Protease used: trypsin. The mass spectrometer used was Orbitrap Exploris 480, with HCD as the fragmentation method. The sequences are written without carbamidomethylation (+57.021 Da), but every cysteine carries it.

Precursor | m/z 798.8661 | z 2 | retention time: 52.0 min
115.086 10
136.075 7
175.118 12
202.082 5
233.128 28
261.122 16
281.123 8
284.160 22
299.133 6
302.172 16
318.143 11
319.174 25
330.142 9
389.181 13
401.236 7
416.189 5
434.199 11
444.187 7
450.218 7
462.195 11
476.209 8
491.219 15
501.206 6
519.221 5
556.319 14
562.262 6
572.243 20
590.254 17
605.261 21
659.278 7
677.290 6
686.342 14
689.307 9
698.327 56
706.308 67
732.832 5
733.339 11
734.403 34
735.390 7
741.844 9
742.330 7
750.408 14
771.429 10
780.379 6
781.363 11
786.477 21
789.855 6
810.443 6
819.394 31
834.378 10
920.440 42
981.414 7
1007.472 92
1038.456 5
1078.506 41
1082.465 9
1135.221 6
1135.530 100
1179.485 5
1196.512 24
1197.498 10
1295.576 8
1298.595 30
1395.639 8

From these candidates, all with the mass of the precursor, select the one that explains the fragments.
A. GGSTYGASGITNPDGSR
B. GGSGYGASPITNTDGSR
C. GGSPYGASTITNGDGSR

It is C, GGSPYGASTITNGDGSR. Totals of matched b and y ions: 7 for A, 7 for B and 21 for C.

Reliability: confident
Labelled peaks:
mz,ion
136.075,immonium Y
175.118,y1+
202.082,b3+
233.128,internal-PY-CO
261.122,internal-PY
281.123,b4-H2O+
284.160,internal-STI-H2O
299.133,b4+
302.172,internal-STI
318.143,internal-PYG
319.174,y3+
389.181,internal-PYGA
416.189,y4-H2O+
434.199,y4+
444.187,b5-H2O+
462.195,b5+
476.209,internal-PYGAS
491.219,y5+
501.206,b6-H2O+
519.221,b6+
562.262,a7+
572.243,b7-H2O+
590.254,b7+
605.261,y6+
659.278,b8-H2O+
677.290,b8+
698.327,y14++
706.308,y7+
732.832,y15-H2O++
733.339,y15-NH3++
741.844,y15++
789.855,precursor-H2O++
819.394,y8+
920.440,y9+
1007.472,y10+
1078.506,y11+
1135.530,y12+
1298.595,y13+
1395.639,y14+